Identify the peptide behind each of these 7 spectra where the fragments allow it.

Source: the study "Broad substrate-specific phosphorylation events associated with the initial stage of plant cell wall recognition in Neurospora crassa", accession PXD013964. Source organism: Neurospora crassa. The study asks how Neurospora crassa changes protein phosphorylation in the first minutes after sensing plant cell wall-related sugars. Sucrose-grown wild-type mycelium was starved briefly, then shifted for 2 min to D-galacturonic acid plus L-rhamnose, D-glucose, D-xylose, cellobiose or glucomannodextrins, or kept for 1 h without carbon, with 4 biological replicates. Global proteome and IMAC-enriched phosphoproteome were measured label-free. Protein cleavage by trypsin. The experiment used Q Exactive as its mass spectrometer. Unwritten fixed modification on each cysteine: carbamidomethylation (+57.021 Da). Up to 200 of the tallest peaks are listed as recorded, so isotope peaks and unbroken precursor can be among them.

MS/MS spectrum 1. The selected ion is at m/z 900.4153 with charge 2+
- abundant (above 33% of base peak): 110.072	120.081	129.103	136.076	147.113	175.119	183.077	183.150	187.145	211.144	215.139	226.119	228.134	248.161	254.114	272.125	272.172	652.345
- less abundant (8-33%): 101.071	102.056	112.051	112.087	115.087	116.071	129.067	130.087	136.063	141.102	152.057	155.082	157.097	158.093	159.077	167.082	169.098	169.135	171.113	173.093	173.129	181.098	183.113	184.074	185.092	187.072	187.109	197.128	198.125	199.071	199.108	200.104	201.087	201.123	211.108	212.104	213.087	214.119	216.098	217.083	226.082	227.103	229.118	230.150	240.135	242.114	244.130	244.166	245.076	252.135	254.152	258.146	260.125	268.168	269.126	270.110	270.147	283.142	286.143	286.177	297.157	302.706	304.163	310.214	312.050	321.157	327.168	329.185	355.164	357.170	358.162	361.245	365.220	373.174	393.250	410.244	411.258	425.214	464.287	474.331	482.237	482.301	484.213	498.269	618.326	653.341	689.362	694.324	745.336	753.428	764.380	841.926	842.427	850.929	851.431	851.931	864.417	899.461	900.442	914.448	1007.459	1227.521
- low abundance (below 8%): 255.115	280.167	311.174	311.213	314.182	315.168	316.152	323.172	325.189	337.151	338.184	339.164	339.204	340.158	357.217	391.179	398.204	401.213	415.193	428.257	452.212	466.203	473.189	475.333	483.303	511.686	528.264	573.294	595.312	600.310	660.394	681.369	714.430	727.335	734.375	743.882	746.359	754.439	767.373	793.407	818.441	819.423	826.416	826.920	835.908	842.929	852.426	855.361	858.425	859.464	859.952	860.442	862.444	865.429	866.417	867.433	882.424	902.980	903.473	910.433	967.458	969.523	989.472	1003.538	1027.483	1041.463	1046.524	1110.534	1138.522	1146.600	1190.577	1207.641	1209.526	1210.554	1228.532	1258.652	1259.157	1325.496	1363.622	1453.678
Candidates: not identified

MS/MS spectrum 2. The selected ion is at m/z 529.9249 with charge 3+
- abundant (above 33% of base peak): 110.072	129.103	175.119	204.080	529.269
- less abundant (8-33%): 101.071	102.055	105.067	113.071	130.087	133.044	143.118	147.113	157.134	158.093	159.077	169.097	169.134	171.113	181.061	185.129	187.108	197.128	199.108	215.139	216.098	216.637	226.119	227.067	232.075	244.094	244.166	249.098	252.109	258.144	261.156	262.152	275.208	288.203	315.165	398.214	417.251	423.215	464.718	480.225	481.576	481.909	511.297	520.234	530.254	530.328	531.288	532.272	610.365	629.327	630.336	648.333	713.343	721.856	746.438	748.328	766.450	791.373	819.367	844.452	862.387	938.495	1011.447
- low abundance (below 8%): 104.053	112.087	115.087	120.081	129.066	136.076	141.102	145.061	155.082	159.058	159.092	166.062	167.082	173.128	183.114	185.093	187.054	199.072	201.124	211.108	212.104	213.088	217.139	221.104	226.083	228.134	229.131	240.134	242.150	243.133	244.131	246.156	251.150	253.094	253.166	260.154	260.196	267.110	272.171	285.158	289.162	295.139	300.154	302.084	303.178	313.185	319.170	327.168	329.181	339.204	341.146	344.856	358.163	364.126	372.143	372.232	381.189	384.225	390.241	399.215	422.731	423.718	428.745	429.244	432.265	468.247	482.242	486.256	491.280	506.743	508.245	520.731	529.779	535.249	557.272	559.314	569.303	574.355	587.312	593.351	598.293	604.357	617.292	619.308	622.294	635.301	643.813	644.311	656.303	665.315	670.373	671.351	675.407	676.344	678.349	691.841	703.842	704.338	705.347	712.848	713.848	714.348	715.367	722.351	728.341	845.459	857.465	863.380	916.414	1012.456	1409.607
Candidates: none found

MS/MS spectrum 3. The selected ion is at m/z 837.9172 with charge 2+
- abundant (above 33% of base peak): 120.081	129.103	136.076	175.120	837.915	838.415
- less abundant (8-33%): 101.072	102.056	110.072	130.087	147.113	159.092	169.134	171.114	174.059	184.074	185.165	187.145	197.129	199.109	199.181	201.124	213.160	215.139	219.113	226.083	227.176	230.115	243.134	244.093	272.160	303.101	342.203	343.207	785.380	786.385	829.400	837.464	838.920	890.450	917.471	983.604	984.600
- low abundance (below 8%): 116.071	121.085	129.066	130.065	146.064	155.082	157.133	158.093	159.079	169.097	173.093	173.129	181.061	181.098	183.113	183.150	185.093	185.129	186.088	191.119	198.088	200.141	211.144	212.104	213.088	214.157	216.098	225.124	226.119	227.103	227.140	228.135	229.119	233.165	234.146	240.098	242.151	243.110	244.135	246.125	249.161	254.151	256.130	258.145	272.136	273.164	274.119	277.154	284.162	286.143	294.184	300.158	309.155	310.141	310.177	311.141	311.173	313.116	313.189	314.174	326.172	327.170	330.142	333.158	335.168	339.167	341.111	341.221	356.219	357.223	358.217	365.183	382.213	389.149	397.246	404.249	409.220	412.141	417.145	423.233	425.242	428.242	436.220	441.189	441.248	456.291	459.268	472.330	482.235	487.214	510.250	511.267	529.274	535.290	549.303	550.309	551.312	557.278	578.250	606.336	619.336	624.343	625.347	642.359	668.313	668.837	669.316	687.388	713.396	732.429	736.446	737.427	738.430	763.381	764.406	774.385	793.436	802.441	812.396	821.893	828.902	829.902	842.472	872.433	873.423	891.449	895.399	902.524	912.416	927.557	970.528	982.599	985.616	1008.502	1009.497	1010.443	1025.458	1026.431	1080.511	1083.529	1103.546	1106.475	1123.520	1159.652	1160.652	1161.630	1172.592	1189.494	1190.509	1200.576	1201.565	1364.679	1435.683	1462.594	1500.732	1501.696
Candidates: no confident match

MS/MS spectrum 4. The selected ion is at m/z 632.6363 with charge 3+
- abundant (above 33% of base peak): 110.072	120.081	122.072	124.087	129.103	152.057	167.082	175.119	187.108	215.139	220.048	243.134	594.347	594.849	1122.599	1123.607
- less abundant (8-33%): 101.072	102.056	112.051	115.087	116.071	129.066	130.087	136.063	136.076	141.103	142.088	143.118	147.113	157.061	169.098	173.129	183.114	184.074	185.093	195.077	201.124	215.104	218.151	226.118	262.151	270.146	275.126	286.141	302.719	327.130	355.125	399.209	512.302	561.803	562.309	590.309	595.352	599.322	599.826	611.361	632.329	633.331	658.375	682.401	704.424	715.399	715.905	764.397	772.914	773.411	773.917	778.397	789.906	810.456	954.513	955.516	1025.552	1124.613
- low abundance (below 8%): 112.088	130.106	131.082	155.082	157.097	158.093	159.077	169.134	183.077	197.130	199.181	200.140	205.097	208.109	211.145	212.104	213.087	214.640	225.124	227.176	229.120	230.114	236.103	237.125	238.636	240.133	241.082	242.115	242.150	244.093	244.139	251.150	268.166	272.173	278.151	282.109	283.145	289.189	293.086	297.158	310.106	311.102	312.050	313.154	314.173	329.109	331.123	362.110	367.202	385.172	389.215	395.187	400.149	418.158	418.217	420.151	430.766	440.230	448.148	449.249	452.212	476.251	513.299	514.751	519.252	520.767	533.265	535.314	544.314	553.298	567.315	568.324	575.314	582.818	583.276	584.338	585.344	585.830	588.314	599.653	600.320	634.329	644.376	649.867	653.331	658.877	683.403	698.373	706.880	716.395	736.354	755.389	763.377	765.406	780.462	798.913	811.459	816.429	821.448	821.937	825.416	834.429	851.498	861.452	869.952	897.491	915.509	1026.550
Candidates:
1) SS(+79.97)PDNQPMVRPPVVHR | fair
2) S(+79.97)SPDNQPMVRPPVVHR | speculative
Labelled peaks, taking the likeliest candidate: 101.072 imm. Q, 110.072 imm. H, 112.088 imm. R-NH3, 157.061 b2-H3PO4, 158.093 y1-NH3, 175.119 y1, 430.766 y7++, 585.830 y10-NH3++, 594.347 y10++, 594.849 y10++ M+1, 595.352 y10++ M+2, 649.867 y11-NH3++, 658.375 y11++, 658.877 y11++ M+1, 704.424 y6, 706.880 y12-NH3++, 715.399 y12++, 715.905 y12++ M+1, 764.397 y13-NH3++, 772.914 y13++, 773.411 y13++ M+1, 773.917 y13++ M+2, 821.448 y14++

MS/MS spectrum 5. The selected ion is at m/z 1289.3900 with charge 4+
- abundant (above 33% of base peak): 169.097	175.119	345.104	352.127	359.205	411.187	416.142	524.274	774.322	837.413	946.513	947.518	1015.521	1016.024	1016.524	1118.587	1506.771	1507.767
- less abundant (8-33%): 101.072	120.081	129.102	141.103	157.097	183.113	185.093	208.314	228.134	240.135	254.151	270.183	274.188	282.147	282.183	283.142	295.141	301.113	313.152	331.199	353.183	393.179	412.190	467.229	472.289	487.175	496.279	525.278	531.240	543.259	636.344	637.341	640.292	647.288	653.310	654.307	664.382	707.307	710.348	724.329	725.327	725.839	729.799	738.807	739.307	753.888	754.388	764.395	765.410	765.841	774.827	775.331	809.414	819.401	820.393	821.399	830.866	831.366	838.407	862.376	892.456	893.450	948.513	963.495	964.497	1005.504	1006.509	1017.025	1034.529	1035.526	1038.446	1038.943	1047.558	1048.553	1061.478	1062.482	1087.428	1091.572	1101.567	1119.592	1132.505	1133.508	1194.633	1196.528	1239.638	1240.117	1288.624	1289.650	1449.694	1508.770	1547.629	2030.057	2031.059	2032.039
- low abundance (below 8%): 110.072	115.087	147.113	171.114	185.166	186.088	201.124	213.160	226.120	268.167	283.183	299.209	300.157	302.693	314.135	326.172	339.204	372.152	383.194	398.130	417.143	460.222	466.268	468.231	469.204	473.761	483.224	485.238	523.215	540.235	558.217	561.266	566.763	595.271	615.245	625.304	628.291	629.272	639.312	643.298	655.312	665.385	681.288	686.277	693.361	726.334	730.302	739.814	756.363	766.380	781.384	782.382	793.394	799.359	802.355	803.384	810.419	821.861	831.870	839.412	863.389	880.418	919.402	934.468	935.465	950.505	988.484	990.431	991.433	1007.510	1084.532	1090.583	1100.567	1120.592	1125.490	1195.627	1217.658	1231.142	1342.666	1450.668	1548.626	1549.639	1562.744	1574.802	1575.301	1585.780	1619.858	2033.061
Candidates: unknown

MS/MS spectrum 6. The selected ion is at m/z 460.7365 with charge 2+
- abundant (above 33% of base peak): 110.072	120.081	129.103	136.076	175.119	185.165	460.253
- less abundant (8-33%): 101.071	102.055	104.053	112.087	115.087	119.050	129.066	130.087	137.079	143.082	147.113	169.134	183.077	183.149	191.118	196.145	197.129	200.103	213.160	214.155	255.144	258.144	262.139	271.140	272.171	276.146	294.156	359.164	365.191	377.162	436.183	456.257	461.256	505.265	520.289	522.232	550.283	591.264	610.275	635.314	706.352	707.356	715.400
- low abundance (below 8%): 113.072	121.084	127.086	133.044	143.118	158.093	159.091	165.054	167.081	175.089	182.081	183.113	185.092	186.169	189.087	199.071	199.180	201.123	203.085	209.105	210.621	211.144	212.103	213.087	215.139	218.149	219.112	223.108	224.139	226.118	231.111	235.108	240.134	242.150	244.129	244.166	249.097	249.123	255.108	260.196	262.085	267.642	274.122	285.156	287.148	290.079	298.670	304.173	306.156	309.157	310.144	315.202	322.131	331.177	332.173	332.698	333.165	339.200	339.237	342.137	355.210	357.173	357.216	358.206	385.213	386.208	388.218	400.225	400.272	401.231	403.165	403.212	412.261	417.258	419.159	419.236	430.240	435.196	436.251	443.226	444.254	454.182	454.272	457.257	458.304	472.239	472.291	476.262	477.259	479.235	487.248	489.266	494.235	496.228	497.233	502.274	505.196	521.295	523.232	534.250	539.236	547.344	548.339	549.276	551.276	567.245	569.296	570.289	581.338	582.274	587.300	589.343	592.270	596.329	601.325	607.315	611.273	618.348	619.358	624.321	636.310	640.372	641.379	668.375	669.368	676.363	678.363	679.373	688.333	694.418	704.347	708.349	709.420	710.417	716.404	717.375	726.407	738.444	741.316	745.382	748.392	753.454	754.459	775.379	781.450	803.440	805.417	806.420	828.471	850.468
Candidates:
1) KSAEKDDK | tentative
Labelled peaks: 102.055 imm. E, 129.103 y1-H2O, 130.087 y1-NH3, 147.113 y1, 244.129 y2-H2O, 262.139 y2, 377.162 y3, 487.248 y4-H2O, 505.265 y4

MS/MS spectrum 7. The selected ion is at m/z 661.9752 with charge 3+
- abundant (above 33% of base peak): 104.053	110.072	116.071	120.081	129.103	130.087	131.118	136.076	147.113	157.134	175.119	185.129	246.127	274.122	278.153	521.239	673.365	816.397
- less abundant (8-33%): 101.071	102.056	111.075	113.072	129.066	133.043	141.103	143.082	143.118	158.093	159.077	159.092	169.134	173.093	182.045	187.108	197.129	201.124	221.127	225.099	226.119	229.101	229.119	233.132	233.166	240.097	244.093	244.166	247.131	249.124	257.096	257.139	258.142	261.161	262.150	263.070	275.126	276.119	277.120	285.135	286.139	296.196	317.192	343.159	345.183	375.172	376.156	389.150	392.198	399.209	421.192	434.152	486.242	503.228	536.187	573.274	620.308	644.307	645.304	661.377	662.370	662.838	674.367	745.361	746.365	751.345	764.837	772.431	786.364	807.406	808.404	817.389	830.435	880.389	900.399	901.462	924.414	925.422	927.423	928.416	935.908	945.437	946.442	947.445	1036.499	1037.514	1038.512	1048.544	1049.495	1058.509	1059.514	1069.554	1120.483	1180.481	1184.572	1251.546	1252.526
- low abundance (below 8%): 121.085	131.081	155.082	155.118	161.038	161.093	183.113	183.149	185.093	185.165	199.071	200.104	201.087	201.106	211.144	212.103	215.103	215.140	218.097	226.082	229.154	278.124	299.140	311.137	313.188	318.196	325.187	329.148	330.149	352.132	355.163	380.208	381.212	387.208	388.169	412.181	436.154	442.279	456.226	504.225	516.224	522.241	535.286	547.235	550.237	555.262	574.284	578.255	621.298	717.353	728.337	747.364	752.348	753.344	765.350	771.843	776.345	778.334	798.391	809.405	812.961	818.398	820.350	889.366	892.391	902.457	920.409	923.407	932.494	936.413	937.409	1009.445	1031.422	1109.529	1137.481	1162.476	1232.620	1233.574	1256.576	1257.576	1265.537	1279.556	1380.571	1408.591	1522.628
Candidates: no peptide assigned